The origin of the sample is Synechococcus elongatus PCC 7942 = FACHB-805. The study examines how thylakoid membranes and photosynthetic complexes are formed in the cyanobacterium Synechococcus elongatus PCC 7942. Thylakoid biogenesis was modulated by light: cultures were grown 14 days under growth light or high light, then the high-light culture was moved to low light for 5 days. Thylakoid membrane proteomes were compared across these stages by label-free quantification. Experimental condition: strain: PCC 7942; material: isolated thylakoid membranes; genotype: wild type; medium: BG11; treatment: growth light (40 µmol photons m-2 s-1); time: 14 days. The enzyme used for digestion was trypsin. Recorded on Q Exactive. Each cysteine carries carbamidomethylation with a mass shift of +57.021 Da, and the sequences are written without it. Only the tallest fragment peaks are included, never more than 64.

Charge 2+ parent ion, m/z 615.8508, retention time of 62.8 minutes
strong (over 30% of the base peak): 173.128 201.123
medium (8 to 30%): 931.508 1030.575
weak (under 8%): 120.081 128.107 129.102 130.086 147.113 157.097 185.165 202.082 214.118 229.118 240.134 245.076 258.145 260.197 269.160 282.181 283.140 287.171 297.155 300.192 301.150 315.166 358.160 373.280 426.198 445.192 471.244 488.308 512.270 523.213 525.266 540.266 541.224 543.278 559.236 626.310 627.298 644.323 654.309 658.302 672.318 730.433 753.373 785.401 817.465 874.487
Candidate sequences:
  SLVGGSIEDLLK	secure, 99%
Modified residues: none
Error: +0.3 ppm
Explained intensity: 85%
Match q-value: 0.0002
Protein's organism: Synechococcus elongatus
Order not shown by the fragments: S1-L2, I7-E8
Peak assignments: 129.102 (y1-H2O) | 130.086 (y1-NH3) | 147.113 (y1) | 157.097 (internal-VG) | 173.128 (a2) | 201.123 (b2) | 202.082 (internal-GGS) | 214.118 (internal-VGG) | 229.118 (internal-DL) | 240.134 (internal-GSI-H2O) | 245.076 (internal-ED) | 258.145 (internal-GSI) | 260.197 (y2) | 282.181 (b3-H2O) | 300.192 (b3) | 301.150 (internal-VGGS) | 315.166 (internal-GGSI) | 358.160 (internal-IED) | 373.280 (y3) | 445.192 (internal-SIED) | 471.244 (internal-IEDL) | 488.308 (y4) | 730.433 (y6) | 817.465 (y7) | 874.487 (y8) | 931.508 (y9) | 1030.575 (y10)